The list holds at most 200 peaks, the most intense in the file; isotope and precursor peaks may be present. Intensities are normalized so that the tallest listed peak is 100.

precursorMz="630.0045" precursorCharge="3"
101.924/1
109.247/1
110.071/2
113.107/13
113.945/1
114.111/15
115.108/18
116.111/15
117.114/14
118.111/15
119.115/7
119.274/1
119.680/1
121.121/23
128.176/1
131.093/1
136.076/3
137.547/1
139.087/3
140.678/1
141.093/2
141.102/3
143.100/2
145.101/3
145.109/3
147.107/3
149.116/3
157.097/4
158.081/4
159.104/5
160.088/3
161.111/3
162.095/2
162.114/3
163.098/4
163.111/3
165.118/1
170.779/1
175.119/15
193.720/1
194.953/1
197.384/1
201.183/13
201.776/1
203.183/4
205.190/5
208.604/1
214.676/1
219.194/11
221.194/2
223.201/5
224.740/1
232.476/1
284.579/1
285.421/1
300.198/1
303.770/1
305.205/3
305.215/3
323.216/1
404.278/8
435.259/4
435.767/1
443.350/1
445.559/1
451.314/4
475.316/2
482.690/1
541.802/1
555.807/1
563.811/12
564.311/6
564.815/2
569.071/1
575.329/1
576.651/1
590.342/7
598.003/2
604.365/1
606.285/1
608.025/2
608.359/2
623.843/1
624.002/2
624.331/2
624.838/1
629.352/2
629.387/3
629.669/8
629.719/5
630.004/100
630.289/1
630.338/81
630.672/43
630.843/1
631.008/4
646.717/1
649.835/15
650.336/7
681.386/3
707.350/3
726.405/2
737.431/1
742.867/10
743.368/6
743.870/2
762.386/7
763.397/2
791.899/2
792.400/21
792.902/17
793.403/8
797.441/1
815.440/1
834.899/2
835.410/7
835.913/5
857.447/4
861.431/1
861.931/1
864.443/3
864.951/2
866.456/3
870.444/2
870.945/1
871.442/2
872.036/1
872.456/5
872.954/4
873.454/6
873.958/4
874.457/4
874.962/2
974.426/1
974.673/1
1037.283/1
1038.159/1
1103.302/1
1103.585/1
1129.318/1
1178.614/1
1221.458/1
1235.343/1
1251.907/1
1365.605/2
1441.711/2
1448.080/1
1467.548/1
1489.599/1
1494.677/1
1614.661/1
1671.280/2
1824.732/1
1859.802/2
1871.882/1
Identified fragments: y1 +R at 175.119; y4++ +K(+304.21)FD at 435.259; y6++ +QE at 563.811; y8++ +GD at 649.835; y9++ +D at 707.350; y10++ +A at 742.867; b1 +(+304.21)-V at 404.278; b2 +A at 475.316; b3 +D at 590.342; b5 +GD at 762.386; b8++ +QEK(+304.21) at 726.405; b10++ +FD at 857.447; precursor-H2O+++ at 624.002; precursor+++ at 630.004; intact tag at 305.215; reporter ion at 113.107; reporter ion at 114.111; reporter ion at 115.108; reporter ion at 116.111; reporter ion at 117.114; reporter ion at 118.111; reporter ion at 119.115; reporter ion at 121.121; y4++ iso1 at 435.767; y6++ iso1 at 564.311; y6++ iso2 at 564.815; precursor-H2O+++ iso1 at 624.331; precursor+++ iso1 at 630.338; precursor+++ iso2 at 630.672; precursor+++ iso3 at 631.008; y8++ iso1 at 650.336; y10++ iso1 at 743.368; y10++ iso2 at 743.870; b5 iso1 at 763.397
First choice: (+304.21)-VADGDQEK(+304.21)FDR
ID confidence: 0.99
Calculated monoisotopic mass: 1886.9948 Da | Error: -1.6 ppm | Explained intensity: 60% | Cleavages seen: 7 of 10 | Stretches of unproven order: G4-D5, Q6-E7, F9-D10

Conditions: Origin (species): Phaeodactylum tricornutum. Sample conditions: material: cells; fraction: fraction 2. Measurements were performed with LTQ Orbitrap Velos as the instrument.